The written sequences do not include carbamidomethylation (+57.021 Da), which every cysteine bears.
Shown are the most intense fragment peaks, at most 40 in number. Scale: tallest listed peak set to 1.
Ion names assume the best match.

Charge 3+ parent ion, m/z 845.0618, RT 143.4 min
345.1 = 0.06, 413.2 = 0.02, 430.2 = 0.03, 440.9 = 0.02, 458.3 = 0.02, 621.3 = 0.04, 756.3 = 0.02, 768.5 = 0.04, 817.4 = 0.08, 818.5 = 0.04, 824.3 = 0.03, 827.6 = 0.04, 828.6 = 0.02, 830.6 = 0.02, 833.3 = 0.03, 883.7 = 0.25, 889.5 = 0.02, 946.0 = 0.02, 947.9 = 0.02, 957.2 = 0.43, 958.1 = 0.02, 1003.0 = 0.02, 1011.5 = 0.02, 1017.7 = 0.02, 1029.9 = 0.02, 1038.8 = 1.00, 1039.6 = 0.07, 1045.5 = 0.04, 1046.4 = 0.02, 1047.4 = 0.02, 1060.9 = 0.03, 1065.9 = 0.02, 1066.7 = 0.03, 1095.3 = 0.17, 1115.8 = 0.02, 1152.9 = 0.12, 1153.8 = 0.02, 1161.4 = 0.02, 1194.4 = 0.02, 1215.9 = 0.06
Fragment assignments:
* 1038.8 = y17 2+
* 957.2 = y16 2+
* 883.7 = y15 2+
* 1095.3 = y18 2+
* 1152.9 = y19 2+
* 817.4 = b14-H2O 2+
* 345.1 = b3
* 768.5 = b6
* 621.3 = b5
* 430.2 = a4
* 458.3 = b4
* 1194.4 = b20 2+
Proposed peptide: DNDIYFPEELKSAEDQLFTMK
Confidence: highly likely, 90%
Modified residues: none
Elemental formula: C113H169N25O39S
Share of listed intensity explained: 76%
Backbone bonds with an ion: 6 of 20
Precursor neutral mass: 2532.164 Da
Residues the ladder does not order: D1-N2, P7-M20

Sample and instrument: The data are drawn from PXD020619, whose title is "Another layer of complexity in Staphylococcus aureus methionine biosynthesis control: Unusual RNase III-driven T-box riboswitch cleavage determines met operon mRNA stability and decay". The analysed material came from Staphylococcus aureus subsp. aureus str. Newman. Sample conditions: strain: Newman; material: cells; medium: chemically defined medium without methionine; treatment: methionine addition after methionine deprivation; dose: 10 mM methionine; time: 240 min after methionine addition; method: Orbitrap Elite, label-free. Enzyme used for proteolysis: trypsin. Fragmentation = CID. Fragment masses are of low resolution, good to about 0.5 m/z.